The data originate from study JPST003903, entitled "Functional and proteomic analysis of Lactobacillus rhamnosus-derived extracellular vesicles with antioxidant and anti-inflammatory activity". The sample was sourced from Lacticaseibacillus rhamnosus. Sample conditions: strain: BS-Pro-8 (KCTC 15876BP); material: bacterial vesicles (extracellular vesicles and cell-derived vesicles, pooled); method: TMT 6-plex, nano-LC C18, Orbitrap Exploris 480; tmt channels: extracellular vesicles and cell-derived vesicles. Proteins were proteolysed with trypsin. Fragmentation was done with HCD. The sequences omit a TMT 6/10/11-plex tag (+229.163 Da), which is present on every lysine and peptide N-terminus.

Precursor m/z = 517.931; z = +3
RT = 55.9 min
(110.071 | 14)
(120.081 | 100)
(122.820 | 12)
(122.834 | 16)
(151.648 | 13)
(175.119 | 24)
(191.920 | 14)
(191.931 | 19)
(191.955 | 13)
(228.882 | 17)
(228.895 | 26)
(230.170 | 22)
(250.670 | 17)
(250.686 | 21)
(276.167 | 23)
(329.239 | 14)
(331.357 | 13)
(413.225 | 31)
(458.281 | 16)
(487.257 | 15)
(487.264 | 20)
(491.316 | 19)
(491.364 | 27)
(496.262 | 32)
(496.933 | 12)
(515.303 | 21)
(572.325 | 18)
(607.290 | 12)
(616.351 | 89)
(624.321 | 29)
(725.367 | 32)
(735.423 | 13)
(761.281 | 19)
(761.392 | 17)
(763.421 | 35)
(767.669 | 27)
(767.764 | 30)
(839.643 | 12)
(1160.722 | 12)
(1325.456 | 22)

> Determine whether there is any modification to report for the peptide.
Yes, modified as follows: oxidation on M8.

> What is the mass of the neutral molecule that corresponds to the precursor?
The calculation (m/z − 1.00728) × 3 returns 1550.771 Da.

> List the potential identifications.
{"VEGTFTQM[+15.9949]HTR": "firm"}

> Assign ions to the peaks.
mz,ion
120.081,imm F
616.351,b4
763.421,b5
725.367,y6-CH4SO
496.262,y4-CH4SO
413.225,y3
624.321,y5-CH4SO
175.119,y1
276.167,y2
230.170,whole tag
515.303,b3
458.281,b2
329.239,b1
110.071,imm H
735.423,a5

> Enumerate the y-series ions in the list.
y1, y2 and y3.

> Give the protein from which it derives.
Alpha-acetolactate decarboxylase (ald, A0A1L7B4S3), residues 115 to 125; the same sequence is also encoded elsewhere (other genes: 1).

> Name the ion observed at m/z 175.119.
m/z 175.119 corresponds to y1, i.e. the last residue (R), charge 1+.

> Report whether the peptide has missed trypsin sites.
None were missed.